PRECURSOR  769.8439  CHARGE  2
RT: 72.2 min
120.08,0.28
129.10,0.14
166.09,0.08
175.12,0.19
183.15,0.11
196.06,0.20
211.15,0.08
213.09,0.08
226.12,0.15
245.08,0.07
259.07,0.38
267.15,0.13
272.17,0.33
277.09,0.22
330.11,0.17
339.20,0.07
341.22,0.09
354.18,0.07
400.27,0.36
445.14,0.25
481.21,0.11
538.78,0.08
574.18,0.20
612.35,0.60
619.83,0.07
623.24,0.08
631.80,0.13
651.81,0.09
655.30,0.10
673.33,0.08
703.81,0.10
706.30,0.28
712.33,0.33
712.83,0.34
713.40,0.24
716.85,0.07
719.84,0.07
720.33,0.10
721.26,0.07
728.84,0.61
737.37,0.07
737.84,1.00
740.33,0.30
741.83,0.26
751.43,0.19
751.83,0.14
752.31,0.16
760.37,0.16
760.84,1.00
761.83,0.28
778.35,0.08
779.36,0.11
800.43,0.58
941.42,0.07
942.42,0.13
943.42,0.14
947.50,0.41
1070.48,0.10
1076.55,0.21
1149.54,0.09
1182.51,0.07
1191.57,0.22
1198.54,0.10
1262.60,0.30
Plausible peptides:
* EM(ox)ADEFSTPDKPR - confident, 99%
Molecular formula: C64H99N17O25S; Monoisotopic mass: 1537.6719 Da; Precursor error: +0.9 ppm; Matched intensity: 55%; Neutral mass: 1537.673 Da; Residues whose order the peaks leave open: E1-M2, P9-D10
Matched peaks:
| m/z | ion |
|---|---|
| 120.08 | immonium F |
| 175.12 | y1 |
| 213.09 | b2-CH4SO |
| 245.08 | internal-DE |
| 259.07 | b2-H2O |
| 272.17 | y2 |
| 277.09 | b2 |
| 330.11 | b3-H2O |
| 400.27 | y3 |
| 445.14 | b4-H2O |
| 538.78 | y9²⁺ |
| 574.18 | b5-H2O |
| 612.35 | y5 |
| 631.80 | y11²⁺ |
| 713.40 | y6 |
| 721.26 | b6-H2O |
| 737.84 | precursor-CH4SO²⁺ |
| 760.84 | precursor-H2O²⁺ |
| 800.43 | y7 |
| 947.50 | y8 |
| 1076.55 | y9 |
| 1191.57 | y10 |
| 1262.60 | y11 |

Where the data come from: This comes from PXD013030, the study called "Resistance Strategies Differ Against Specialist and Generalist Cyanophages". The sample: organism: Synechococcus; treatment: cyanophage infection. Digestion: trypsin. Recorded with HCD fragmentation (instrument: Q Exactive).